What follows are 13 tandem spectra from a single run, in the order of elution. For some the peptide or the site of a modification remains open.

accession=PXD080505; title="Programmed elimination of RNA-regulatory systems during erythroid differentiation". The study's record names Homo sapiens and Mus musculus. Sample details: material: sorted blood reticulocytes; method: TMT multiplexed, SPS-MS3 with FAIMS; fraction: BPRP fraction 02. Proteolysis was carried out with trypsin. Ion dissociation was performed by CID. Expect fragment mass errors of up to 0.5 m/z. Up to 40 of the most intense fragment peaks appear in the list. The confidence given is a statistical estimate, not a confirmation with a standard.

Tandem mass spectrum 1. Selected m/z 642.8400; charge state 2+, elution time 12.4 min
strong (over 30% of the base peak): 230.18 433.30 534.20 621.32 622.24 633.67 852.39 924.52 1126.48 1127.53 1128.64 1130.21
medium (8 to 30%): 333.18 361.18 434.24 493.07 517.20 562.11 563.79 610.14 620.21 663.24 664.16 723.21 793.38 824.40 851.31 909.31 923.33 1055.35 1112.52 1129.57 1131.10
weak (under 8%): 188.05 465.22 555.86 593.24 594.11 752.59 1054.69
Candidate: (tmt)-MMETEGK(tmt) selected as M+1
Estimated probability: 0.90
Share of listed intensity explained: 29%
Order not shown by the fragments: M2-E3, G6-K7
Fragment assignments: {"333.18": "a1", "361.18": "b1", "433.30": "y2", "562.11": "y3", "593.24": "a3", "621.32": "b3", "633.67": "precursor-18^2", "663.24": "y4", "851.31": "b5", "923.33": "y6"}

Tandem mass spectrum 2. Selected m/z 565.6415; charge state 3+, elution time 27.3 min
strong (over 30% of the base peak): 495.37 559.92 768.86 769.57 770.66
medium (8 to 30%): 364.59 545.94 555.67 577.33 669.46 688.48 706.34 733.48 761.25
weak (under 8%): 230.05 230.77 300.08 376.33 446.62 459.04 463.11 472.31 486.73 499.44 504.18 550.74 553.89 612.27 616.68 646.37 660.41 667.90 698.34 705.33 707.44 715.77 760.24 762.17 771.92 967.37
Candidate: (tmt)-NQLLGPDENSK(tmt) plus a sodium ion in place of a proton (+21.982 Da), site not determined
Estimated probability: 0.90
Fragment assignments: {"376.33": "y1", "463.11": "y2", "472.31": "b2", "495.37": "b7^2", "499.44": "y7^2", "550.74": "b8-18^2", "555.67": "y8^2", "577.33": "y3", "612.27": "y9^2", "616.68": "b9^2", "660.41": "b10^2", "688.48": "y4-18", "698.34": "b4", "706.34": "y4", "707.44": "y4 13C"}

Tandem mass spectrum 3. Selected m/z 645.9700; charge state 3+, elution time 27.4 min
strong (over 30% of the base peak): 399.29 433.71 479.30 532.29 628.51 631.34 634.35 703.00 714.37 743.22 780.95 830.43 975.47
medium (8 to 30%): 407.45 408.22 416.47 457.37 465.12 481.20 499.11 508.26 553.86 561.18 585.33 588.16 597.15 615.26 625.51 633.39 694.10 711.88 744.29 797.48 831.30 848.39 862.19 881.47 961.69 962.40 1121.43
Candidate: (tmt)-NIQETC(cam)MS(-h2o)QTGWNR
Estimated probability: 0.60
Alternative assignments: (tmt)-NIQETC(cam)MSQT(-h2o)GWNR 0.15; (tmt)-NIQET(-h2o)C(cam)MSQTGWNR 0.15
The doubt is over which residue is modified.
Fragment assignments, taking the likeliest candidate: {"457.37": "b2", "481.20": "y8^2", "532.29": "y4", "553.86": "b7^2", "561.18": "y9^2", "585.33": "b3", "615.26": "y5-18", "633.39": "y5", "703.00": "b10^2", "714.37": "b4", "797.48": "b5-18", "830.43": "y7", "831.30": "y7 13C", "881.47": "b13^2", "975.47": "b6", "1121.43": "y9"}

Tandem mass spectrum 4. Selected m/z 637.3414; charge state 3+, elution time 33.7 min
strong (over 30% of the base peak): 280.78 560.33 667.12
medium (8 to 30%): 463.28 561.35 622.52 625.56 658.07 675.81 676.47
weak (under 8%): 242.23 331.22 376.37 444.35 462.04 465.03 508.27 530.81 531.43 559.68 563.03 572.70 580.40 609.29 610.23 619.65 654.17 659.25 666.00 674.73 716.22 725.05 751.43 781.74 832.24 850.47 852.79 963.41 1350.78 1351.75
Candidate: STAAMTSTVLTNTAPSK(tmt)
Estimated probability: 0.99
Share of listed intensity explained: 72%
Order not shown by the fragments: S1-A4, S7-T8, T11-A14, S16-K17
Fragment assignments: {"242.23": "b3-18", "280.78": "y3^2", "331.22": "b4", "462.04": "b5", "463.28": "y2", "530.81": "y8^2", "560.33": "y3", "561.35": "y3 13C", "563.03": "b6", "580.40": "y9^2", "667.12": "b14-18^2", "675.81": "b14^2", "725.05": "y12^2", "751.43": "b8", "850.47": "b9", "963.41": "b10", "1350.78": "b14", "1351.75": "b14 13C"}

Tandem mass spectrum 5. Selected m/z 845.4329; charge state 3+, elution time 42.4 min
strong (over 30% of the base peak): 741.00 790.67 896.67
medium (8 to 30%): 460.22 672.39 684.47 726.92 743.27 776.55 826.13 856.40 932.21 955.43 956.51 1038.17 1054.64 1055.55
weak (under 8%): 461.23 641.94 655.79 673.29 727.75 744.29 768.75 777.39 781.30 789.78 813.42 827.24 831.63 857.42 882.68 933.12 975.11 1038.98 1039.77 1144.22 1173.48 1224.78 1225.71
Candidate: (tmt)-SGYQQAASEHGLVVIAPDTSPR + a sodium ion in place of a proton (+21.982 Da) (site open)
Estimated probability: 0.40
Alternative assignments: other 0.60
Fragment assignments: {"460.22": "y4", "461.23": "y4 13C", "655.79": "b10^2", "672.39": "y6", "673.29": "y6 13C", "684.47": "b11^2", "741.00": "b12^2", "743.27": "y7", "744.29": "y7 13C", "790.67": "b13^2", "856.40": "y8", "857.42": "y8 13C", "896.67": "b15^2", "932.21": "b16^2", "955.43": "y9", "956.51": "y9 13C", "1038.17": "b18^2", "1054.64": "y10", "1055.55": "y10 13C", "1173.48": "b9", "1224.78": "y12", "1225.71": "y12 13C"}

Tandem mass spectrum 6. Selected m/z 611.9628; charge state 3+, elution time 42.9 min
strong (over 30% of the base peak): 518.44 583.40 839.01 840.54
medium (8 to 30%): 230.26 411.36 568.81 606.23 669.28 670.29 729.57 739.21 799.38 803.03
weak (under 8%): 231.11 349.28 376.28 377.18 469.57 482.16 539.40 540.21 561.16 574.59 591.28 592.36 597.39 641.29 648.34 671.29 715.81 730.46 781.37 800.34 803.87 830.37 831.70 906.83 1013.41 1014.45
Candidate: (tmt)-FYEGTADEMYK(tmt) with a sodium ion in place of a proton (+21.982 Da) (unlocalised)
Estimated probability: 0.90
Fragment assignments: {"349.28": "a1", "376.28": "y1", "518.44": "b7^2", "539.40": "y2", "583.40": "y8^2", "606.23": "precursor-18^3", "641.29": "a3", "669.28": "b3", "729.57": "y10^2", "781.37": "y4-18", "799.38": "y4", "800.34": "y4 13C"}

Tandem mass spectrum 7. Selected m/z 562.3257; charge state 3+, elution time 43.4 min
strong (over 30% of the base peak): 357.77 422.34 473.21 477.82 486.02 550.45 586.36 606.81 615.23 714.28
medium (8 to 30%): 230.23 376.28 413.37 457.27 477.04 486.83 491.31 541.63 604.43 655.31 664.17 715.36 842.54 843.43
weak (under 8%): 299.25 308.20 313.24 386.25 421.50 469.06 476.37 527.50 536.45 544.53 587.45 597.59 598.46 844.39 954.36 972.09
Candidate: unidentified

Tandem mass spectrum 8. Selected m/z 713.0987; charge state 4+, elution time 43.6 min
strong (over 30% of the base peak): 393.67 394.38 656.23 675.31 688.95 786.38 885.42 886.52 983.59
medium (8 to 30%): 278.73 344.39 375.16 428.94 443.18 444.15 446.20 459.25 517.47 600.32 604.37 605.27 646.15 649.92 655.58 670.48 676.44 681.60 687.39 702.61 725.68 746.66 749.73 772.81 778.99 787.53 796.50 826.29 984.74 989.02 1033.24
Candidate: no confident match

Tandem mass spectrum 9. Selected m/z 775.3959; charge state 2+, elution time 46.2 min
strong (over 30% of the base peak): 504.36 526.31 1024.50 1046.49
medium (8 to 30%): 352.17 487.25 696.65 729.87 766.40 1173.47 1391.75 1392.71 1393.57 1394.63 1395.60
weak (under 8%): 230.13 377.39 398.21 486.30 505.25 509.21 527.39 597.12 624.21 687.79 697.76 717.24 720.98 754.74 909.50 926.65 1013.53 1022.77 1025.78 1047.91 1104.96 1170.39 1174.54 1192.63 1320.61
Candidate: (tmt)-FC(cam)SWVDQK(tmt), carrying a sodium ion in place of a proton (+21.982 Da) at an undetermined site
Estimated probability: 0.90
Fragment assignments: {"377.39": "b1", "486.30": "y2-18", "487.25": "y2-17", "504.36": "y2", "505.25": "y2 13C", "509.21": "a2", "766.40": "precursor-18^2", "926.65": "y5", "1013.53": "y6", "1046.49": "b6", "1173.47": "y7", "1174.54": "b7"}

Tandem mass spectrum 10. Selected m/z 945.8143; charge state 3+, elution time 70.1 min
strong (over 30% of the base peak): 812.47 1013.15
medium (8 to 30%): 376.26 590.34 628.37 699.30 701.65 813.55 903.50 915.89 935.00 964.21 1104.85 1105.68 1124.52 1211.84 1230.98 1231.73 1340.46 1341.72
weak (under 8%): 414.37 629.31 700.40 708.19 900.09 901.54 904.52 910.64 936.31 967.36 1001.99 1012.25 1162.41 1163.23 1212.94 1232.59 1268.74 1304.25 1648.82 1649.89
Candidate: (tmt)-AIVDALPPPC(cam)ESAC(cam)SLPTDVDK(tmt) + a sodium ion in place of a proton (+21.982 Da) (site open)
Estimated probability: 0.40
Alternative assignments: other 0.60
Fragment assignments: {"376.26": "y1", "414.37": "b2", "590.34": "y3", "628.37": "b4", "629.31": "b4 13C", "812.47": "b6", "813.55": "b6 13C", "901.54": "b15-18^2", "903.50": "y6", "904.52": "y6 13C", "910.64": "b15^2", "915.89": "y14^2", "964.21": "y15^2", "1012.25": "y16^2", "1104.85": "y18^2", "1211.84": "y20^2", "1230.98": "b21^2"}

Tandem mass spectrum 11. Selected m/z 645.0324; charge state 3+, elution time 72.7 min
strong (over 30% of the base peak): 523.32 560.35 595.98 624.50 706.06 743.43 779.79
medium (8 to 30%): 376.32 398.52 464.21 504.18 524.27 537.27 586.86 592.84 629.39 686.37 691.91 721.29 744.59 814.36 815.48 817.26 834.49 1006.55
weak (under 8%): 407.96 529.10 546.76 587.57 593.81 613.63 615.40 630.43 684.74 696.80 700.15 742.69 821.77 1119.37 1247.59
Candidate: (tmt)-TVYQLN(deam)GLAGYFK(tmt)
Estimated probability: 0.95
Share of listed intensity explained: 84%
Order not shown by the fragments: T1-Q4, N6-G7
Fragment assignments: {"376.32": "y1", "407.96": "y5^2", "464.21": "y6^2", "504.18": "b7^2", "523.32": "y2", "524.27": "y2 13C", "560.35": "b8^2", "586.86": "b9-18^2", "595.98": "b9^2", "615.40": "b10-18^2", "624.50": "b10^2", "686.37": "y3", "696.80": "b11-18^2", "706.06": "b11^2", "721.29": "b4", "743.43": "y4", "744.59": "y4 13C", "779.79": "b12^2", "814.36": "y5", "815.48": "y5 13C", "834.49": "b5", "1006.55": "b7", "1247.59": "b10"}

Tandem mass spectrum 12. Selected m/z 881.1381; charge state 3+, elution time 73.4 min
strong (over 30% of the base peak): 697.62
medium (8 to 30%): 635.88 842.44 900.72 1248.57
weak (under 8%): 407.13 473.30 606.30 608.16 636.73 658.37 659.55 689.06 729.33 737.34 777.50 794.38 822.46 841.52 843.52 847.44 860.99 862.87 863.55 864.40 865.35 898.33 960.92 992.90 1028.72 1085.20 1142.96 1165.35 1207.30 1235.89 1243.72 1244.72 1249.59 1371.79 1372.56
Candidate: (tmt)-QGQDAIPPPDPGEQIFNLPK(tmt) + a sodium ion in place of a proton (+21.982 Da) (site open)
Estimated probability: 0.40
Alternative assignments: other 0.60
Fragment assignments: {"473.30": "y2", "658.37": "b4", "659.55": "b4 13C", "697.62": "y10^2", "729.33": "b5", "777.50": "b13^2", "842.44": "b6", "843.52": "b6 13C", "847.44": "y5", "900.72": "y14^2", "1085.20": "b18^2", "1248.57": "b10", "1249.59": "b10 13C"}

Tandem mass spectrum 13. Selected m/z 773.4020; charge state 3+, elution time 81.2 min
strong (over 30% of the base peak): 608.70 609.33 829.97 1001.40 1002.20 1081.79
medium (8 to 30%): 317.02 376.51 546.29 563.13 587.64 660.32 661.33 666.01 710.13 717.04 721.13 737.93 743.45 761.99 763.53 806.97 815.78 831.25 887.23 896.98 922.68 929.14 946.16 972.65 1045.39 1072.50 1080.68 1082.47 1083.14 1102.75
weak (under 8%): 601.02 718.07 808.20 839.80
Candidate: (tmt)-SPLIIFSDC(cam)NMENAVK(tmt) plus a sodium ion in place of a proton (+21.982 Da), site not determined
Estimated probability: 0.90
Fragment assignments: {"376.51": "y1", "546.29": "y3", "608.70": "y8^2", "660.32": "y4", "661.33": "y4 13C", "710.13": "y10^2", "829.97": "b12^2", "839.80": "y12^2", "887.23": "b13^2", "922.68": "b14^2", "1001.40": "y15^2", "1102.75": "b8"}